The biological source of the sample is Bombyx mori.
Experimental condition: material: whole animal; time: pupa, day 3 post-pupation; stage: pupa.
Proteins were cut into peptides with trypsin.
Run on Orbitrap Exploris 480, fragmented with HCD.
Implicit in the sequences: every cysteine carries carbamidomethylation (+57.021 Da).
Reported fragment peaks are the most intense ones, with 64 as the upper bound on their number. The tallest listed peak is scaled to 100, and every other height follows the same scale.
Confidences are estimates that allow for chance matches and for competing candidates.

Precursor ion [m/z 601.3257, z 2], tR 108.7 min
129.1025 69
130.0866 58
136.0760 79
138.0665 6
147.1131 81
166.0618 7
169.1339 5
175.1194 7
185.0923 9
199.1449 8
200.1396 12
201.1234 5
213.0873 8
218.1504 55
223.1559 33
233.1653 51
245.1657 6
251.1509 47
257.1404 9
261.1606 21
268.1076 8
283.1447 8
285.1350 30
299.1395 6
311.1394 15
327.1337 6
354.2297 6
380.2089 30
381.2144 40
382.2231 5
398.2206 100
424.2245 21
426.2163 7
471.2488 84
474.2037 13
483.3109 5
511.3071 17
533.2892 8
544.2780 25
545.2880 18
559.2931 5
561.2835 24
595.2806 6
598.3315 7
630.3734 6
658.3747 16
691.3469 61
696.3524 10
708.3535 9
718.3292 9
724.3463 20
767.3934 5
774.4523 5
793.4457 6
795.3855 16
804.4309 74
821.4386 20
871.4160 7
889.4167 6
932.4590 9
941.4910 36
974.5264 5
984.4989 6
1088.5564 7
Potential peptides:
1. LFHLFYYAK [confident, 99%]
Bonds covered: 8 of 8 | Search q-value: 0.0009 | Protein match: Arylphorin (733005, Q1HPP4) | Protein positions: 111-119 | Cleavage: one end was not made by the enzyme | Order taken from the database: none
Peaks accounted for: 129.10 y1-H2O | 130.09 y1-NH3 | 136.08 imm Y | 147.11 y1 | 200.14 y2-H2O | 201.12 y2-NH3 | 218.15 y2 | 223.16 internal-HL-CO | 233.17 a2 | 251.15 internal-HL | 257.14 internal-FH-CO | 261.16 b2 | 283.14 internal-FY-CO | 285.14 internal-FH | 299.14 internal-YY-CO | 311.14 internal-FY | 327.13 internal-YY | 380.21 b3-H2O | 381.21 y3 | 398.22 b3 | 424.22 internal-LFY | 471.25 y7^2+ | 474.20 internal-FYY | 483.31 a4 | 511.31 b4 | 544.28 y4 | 545.29 internal-FHLF | 561.28 internal-HLFY | 630.37 a5 | 658.37 b5 | 691.35 y5 | 793.45 a6 | 804.43 y6 | 821.44 b6 | 941.49 y7 | 984.50 b7 | 1088.56 y8